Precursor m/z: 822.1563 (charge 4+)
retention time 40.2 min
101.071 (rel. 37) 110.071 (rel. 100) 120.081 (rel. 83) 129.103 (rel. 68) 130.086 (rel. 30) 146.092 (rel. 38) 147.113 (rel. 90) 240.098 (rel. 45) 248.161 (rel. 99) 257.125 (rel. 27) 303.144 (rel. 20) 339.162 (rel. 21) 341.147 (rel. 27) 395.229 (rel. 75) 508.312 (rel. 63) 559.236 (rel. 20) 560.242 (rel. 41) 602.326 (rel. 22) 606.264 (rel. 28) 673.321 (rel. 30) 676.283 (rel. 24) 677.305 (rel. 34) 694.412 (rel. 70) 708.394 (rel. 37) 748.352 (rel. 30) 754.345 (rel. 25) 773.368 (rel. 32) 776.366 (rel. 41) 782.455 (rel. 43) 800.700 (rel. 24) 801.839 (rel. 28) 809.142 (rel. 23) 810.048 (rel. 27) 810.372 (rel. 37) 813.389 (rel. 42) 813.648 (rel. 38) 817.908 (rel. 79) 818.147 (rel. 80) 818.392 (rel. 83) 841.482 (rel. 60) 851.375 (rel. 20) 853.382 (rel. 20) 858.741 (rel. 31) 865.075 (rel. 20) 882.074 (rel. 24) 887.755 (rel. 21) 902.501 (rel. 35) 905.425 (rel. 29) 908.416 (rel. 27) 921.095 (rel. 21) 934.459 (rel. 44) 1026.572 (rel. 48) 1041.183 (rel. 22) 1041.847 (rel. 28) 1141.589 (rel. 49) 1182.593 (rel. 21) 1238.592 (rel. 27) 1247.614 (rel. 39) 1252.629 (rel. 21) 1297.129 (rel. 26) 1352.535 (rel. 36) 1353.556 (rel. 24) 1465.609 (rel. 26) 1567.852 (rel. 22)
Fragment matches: 101.071 is a1, 110.071 is imm(H), 120.081 is imm(F), 129.103 is y1-H2O, 130.086 is y1-NH3, 147.113 is y1, 240.098 is b2-NH3, 248.161 is y2, 257.125 is b2, 303.144 is b5-H2O(2+), 341.147 is b3-NH3, 395.229 is y3, 508.312 is y4, 606.264 is b5-NH3, 677.305 is b6-NH3, 694.412 is y6, 776.366 is b7-NH3, 801.839 is b14-NH3(2+), 817.908 is parent-NH3(4+), 841.482 is y7, 851.375 is b15-NH3(2+), 902.501 is y15(2+), 1026.572 is y9, 1141.589 is y10, 1182.593 is y20(2+), 1238.592 is y21-NH3(2+), 1252.629 is y11-NH3, 1465.609 is b13-NH3, 1567.852 is y13
Best candidate: QQTQHAVEGDC(cam)DIHVLK(cam)QDGQFSVLFTK
P(correct): 0.30
Competing matches: QQTQHAVEGDC(cam)DIH(cam)VLKQDGQFSVLFTK (prob. 0.05)
The fragments leave the site open.

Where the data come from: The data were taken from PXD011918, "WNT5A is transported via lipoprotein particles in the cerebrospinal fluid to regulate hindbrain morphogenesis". In terms of species, the sample is from Rattus norvegicus. Cleavage enzyme: trypsin. The spectra were recorded on LTQ Orbitrap Elite.